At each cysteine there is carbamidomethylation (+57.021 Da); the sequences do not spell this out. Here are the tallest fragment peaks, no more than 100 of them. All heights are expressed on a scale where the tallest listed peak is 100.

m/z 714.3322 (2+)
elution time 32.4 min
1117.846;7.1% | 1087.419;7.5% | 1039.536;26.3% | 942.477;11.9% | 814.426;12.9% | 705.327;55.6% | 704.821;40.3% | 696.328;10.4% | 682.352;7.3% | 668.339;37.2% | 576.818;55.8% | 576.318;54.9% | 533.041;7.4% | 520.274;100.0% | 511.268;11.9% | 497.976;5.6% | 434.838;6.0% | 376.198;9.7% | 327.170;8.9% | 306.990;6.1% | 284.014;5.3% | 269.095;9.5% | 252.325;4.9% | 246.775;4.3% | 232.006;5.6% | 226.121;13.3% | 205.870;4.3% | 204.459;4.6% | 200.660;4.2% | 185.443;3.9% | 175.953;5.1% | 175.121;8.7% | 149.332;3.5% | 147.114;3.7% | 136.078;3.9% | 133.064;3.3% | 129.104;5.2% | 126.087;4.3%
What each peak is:
mz,ion
175.121,y1 +R
376.198,y3 +SN
576.318,y5 +SL
814.426,y7 +TH
942.477,y8 +Q
1039.536,y9 +P
520.274,y9++
576.818,y10++ +L
511.268,y9-H2O++
226.121,internal PQ
327.170,internal PQT
Peptide candidates:
1. CDLPQTHSLSNR 0.90
Modified residues: only the fixed ones; Chemical formula: C57H94N20O21S; Theoretical neutral mass: 1426.6623 Da; Precursor mass error: -8.7 ppm; Matched intensity: 54%; Protein's organism: Homo sapiens; Neutral mass: 1426.650 Da

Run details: The sample under study is from Homo sapiens. MS/MS fragmentation: HCD.